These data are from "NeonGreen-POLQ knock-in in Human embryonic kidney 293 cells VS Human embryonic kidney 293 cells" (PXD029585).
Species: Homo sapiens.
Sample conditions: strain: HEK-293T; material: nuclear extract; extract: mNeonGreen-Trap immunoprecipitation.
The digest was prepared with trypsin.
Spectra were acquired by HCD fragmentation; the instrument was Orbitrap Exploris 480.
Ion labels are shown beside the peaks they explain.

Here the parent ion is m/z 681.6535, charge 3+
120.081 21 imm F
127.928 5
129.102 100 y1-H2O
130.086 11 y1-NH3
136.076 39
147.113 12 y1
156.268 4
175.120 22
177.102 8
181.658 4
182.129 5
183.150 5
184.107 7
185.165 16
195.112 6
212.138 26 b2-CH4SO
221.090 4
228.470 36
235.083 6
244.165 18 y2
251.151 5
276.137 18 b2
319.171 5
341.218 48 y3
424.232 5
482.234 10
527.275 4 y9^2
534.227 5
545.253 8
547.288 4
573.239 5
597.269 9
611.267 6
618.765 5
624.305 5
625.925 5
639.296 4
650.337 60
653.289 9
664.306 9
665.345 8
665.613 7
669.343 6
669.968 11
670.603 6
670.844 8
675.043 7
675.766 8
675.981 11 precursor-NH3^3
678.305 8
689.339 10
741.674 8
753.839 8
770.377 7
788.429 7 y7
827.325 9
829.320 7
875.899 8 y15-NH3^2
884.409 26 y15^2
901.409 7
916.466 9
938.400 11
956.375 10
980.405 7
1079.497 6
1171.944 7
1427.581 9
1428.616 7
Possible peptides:
* KM[+15.9949]PMENENHQVFSNPPK, good, 90%
Modifications: oxidation on M2 | Chemical formula: C87H135N25O28S2 | Matched intensity: 38% | Cleavages seen: 6 of 16 | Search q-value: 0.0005 | Source protein: MORC family CW-type zinc finger protein 4 (MORC4, Q8TE76)